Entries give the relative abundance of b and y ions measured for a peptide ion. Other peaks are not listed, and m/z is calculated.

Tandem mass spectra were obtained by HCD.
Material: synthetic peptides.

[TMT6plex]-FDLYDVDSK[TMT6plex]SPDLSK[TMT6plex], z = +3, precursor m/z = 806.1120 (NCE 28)
660.400 [100] [y8++]
492.266 [58] [b2]
576.392 [48] [y3]
767.448 [38] [y10++]
883.440 [37] [b5]
788.472 [36] [y5]
920.972 [30] [b12++]
1097.535 [30] [b7]
875.504 [19] [y6]
814.932 [18] [b10++]
771.416 [17] [b9++]
463.308 [16] [y2]
376.276 [15] [y1]
377.239 [15] [b1]
605.350 [15] [b3]
963.035 [15] [y13++]
1021.030 [10] [b14++]
906.493 [9] [y12++]
717.914 [8] [y9++]
1020.549 [8] [y14++]
824.962 [7] [y11++]
616.884 [6] [y7++]
982.508 [5] [b6]
691.419 [4] [y4]
977.514 [3] [b13++]
1184.567 [2] [b8]
1434.820 [2] [y9]
394.739 [1] [y5++]
1319.793 [1] [y8]

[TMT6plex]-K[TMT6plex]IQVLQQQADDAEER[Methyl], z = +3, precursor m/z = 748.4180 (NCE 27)
584.895 [100] [b6++]
520.865 [83] [b5++]
648.924 [74] [b7++]
712.953 [74] [b8++]
863.499 [51] [b11++]
464.323 [49] [b4++]
318.177 [46] [y2]
963.538 [46] [b13++]
819.348 [41] [y7]
518.257 [40] [y4]
805.985 [39] [b10++]
633.284 [29] [y5]
947.406 [29] [y8]
1075.465 [29] [y9]
414.789 [28] [b3++]
189.135 [20] [y1]
1028.060 [18] [b14++]
1203.524 [18] [y10]
899.017 [11] [b12++]
1040.723 [10] [b5]
1316.608 [10] [y11]
927.639 [9] [b4]
350.760 [8] [b2++]
1168.782 [8] [b6]
602.265 [6] [y10++]
538.236 [5] [y9++]
587.428 [4] [b1]
658.807 [4] [y11++]
447.220 [3] [y3]
1415.676 [3] [y12]

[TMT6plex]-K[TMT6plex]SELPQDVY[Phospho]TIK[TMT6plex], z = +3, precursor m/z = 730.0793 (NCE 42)
402.255 [100] [b3++]
628.866 [70] [b7++]
376.276 [63] [y1]
458.797 [32] [b4++]
803.503 [28] [b3]
590.407 [27] [y3]
489.360 [23] [y2]
833.437 [17] [y4]
571.353 [13] [b6++]
916.587 [13] [b4]
587.428 [11] [b1]
507.323 [8] [b5++]
932.506 [8] [y5]
337.734 [7] [b2++]
678.400 [7] [b8++]
1047.532 [6] [y6]
674.460 [5] [b2]
294.218 [4] [b1++]
1256.725 [3] [b7]
636.826 [2] [y8++]
799.915 [2] [b9++]
1141.698 [2] [b6]
1272.644 [2] [y8]

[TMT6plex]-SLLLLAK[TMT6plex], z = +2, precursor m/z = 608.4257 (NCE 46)
543.370 [100] [b3]
430.286 [90] [b2]
317.202 [76] [b1]
656.454 [55] [b4]
447.313 [42] [y2]
376.276 [36] [y1]
560.397 [31] [y3]
673.481 [20] [y4]
769.539 [17] [b5]
786.565 [8] [y5]
840.576 [4] [b6]
899.649 [3] [y6]

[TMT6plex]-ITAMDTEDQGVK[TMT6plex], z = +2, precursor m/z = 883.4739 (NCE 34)
376.276 [100] [y1]
343.254 [90] [b1]
660.424 [68] [y4]
761.406 [53] [b5]
444.302 [46] [b2]
515.339 [41] [b3]
532.366 [36] [y3]
1106.524 [32] [b8]
1005.541 [28] [y7]
646.380 [20] [b4]
1423.694 [19] [y11]
775.451 [17] [y5]
475.344 [15] [y2]
1120.568 [11] [y8]
862.454 [10] [b6]
1251.609 [10] [y9]
1291.604 [9] [b10]
991.497 [8] [b7]
1322.646 [8] [y10]
1390.672 [8] [b11]
904.494 [7] [y6]
1234.582 [7] [b9]

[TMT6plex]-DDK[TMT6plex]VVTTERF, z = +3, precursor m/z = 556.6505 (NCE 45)
458.779 [100] [b4++]
460.224 [90] [b2]
345.197 [87] [b1]
508.313 [76] [b5++]
409.245 [62] [b3++]
322.187 [53] [y2]
558.837 [39] [b6++]
166.086 [31] [y1]
673.882 [28] [b8++]
604.864 [25] [y8++]
662.377 [21] [y9++]
653.325 [19] [y5]
752.394 [18] [y6]
609.361 [15] [b7++]
226.119 [9] [y3++]
552.278 [7] [y4]
451.230 [6] [y3]
817.482 [5] [b3]
851.462 [5] [y7]

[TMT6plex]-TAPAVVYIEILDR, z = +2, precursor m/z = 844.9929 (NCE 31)
1287.731 [100] [y11]
402.255 [97] [b2]
175.119 [75] [y1]
331.218 [50] [b1]
1358.768 [34] [y12]
1514.867 [33] [b12]
768.482 [31] [b6]
516.314 [28] [y4]
669.413 [24] [b5]
1173.672 [21] [b9]
931.545 [18] [b7]
921.504 [16] [y7]
1020.572 [16] [y8]
570.345 [11] [b4]
1044.629 [10] [b8]
1286.756 [9] [b10]
1119.641 [7] [y9]
758.441 [6] [y6]
645.357 [5] [y5]
1190.678 [5] [y10]
290.146 [4] [y2]
403.230 [2] [y3]
644.369 [2] [y11++]
499.308 [1] [b3]
1399.840 [1] [b11]

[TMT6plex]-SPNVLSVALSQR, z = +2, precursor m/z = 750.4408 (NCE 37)
1183.679 [100] [y11]
317.202 [85] [b1]
175.119 [43] [y1]
760.431 [32] [y7]
873.515 [30] [y8]
627.366 [29] [b4]
827.482 [26] [b6]
997.588 [25] [b8]
528.298 [22] [b3]
740.450 [21] [b5]
926.551 [16] [b7]
972.584 [13] [y9]
574.331 [12] [y5]
1086.627 [12] [y10]
1110.672 [10] [b9]
673.399 [9] [y6]
390.210 [8] [y3]
303.178 [6] [y2]
503.294 [6] [y4]
592.343 [6] [y11++]
1197.704 [4] [b10]

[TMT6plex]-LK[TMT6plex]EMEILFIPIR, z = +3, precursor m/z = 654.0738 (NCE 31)
731.941 [100] [b8++]
658.407 [99] [b7++]
545.323 [72] [b5++]
601.865 [66] [b6++]
788.483 [59] [b9++]
175.119 [55] [y1]
415.281 [37] [b3++]
645.408 [33] [y5]
871.576 [27] [y7]
480.801 [21] [b4++]
385.256 [19] [y3]
809.484 [19] [y11++]
893.551 [16] [b11++]
343.254 [14] [b1]
1000.619 [13] [y8]
1131.659 [12] [y9]
350.760 [9] [b2++]
498.340 [9] [y4]
837.009 [7] [b10++]
1462.874 [6] [b8]
1315.806 [5] [b7]

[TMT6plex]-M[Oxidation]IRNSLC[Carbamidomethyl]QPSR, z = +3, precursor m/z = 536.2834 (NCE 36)
175.119 [100] [y1]
647.293 [92] [y5]
487.262 [64] [y4]
359.204 [56] [y3]
847.409 [44] [y7]
615.822 [36] [y10++]
624.823 [28] [b8++]
760.377 [28] [y6]
961.452 [26] [y8]
480.779 [16] [b6++]
560.794 [15] [b7++]
716.866 [15] [b10++]
559.280 [10] [y9++]
323.699 [9] [b3++]
324.150 [8] [y5++]
377.206 [8] [b1]
490.290 [7] [b2]
180.106 [6] [y3++]
262.151 [6] [y2]
424.237 [5] [b5++]
380.720 [3] [b4++]